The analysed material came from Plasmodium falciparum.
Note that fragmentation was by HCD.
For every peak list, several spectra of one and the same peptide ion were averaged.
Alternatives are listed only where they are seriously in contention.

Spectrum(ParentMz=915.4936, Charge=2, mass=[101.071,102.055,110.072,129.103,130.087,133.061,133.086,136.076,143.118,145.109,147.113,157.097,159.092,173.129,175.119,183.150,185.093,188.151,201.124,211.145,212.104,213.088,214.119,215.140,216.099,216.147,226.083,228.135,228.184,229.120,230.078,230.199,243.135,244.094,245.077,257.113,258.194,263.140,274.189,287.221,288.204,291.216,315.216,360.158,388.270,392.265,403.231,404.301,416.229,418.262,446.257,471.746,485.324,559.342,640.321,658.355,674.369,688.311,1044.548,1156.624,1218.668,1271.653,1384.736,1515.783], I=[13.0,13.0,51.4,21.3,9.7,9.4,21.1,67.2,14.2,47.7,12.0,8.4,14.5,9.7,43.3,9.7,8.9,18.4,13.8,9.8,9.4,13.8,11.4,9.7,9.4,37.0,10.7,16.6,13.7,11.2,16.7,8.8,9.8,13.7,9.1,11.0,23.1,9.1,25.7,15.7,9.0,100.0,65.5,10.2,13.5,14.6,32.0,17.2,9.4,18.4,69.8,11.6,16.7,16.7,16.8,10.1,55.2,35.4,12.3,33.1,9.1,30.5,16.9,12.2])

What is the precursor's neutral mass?
Neutral mass = 2 × (m/z − 1.00728) = 1828.973 Da.

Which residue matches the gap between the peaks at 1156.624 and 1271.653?
Difference 115.029, in line with aspartate (D) (residue mass 115.027).

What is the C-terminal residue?
Arginine, i.e. R.

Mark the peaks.
b3 = 446.257; b2 = 315.216; b5 = 674.369; cleaved tag = 145.109; y1 = 175.119; b1 = 216.147; y10 = 1156.624; y3 = 403.231; y11 = 1271.653; y2 = 274.189; a1 = 188.151; a3 = 418.262; y12 = 1384.736; b4 = 559.342; a2 = 287.221; imm. E = 102.055; y13 = 1515.783; MID internal = 360.158

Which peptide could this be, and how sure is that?
[iTRAQ4plex]-AVMIDLEPTVVDEVR
Confidence: 99%

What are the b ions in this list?
b1, b2, b3, b4 and b5.

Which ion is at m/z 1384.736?
m/z 1384.736 is due to y12, that is, the last 12 residues (IDLEPTVVDEVR), charge 1+.

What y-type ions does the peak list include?
y1, y2, y3, y10, y11, y12 and y13.